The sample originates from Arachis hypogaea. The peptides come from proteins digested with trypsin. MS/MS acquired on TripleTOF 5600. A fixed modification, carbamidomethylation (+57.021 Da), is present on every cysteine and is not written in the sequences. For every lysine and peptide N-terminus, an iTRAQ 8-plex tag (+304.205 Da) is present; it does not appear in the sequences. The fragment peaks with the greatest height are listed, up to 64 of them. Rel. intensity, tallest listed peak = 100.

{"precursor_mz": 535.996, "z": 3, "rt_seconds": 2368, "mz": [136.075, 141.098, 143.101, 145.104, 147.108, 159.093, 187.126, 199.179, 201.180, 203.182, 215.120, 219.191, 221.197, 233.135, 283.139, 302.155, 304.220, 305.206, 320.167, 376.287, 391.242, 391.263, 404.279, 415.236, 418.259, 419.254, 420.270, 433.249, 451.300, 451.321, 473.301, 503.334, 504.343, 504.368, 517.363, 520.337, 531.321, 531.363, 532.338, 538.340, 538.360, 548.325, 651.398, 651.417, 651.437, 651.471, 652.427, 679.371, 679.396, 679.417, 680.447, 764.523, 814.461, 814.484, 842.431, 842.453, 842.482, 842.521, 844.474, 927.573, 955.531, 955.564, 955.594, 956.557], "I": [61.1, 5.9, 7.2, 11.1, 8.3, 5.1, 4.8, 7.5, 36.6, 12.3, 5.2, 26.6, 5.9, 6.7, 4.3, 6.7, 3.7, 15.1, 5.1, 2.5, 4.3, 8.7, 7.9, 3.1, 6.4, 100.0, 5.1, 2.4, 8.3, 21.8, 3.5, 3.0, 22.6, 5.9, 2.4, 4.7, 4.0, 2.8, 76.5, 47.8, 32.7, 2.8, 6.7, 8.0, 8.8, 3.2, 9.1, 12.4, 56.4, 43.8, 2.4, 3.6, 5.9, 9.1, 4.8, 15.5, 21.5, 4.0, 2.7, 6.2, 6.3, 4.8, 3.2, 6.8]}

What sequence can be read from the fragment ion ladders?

Charge 3+ and m/z 535.996 put the neutral mass of the precursor at 1604.966 Da.

The y-ion series, read from the C-terminus, with a start of 19.018 (water plus a proton):
y1 451.321: +432.303 = K(+304.21)
y2 538.360: +87.039 = S
y3 651.437: +113.077 = L/I
y4 764.523: +113.086 = L/I
y5 927.573: +163.050 = Y
Remaining mass between the last y ion and MH+: 678.40 = an unassigned stretch

Series: b; read from: N-terminus; start: a proton (1.007):
b1 419.254: +418.247 = N with the terminal +304.21
b2 532.338: +113.084 = L/I
b3 679.417: +147.079 = F
b4 842.482: +163.065 = Y
b5 955.564: +113.082 = L/I
What is left from the last b ion to MH+ less water: 632.40 = an unassigned stretch

The matching sequence is NIFYLISK, which has a calculated mass of 1604.975 Da. Note that the steps do not separate L from I.

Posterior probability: 0.99
Assignments:
  451.321 y1
  538.360 y2
  651.437 y3
  764.523 y4
  927.573 y5
  419.254 b1
  532.338 b2
  679.417 b3
  842.482 b4
  955.564 b5
  520.337 y2-H2O
  391.263 a1
  504.343 a2
  651.417 a3
  814.484 a4
  136.075 imm Y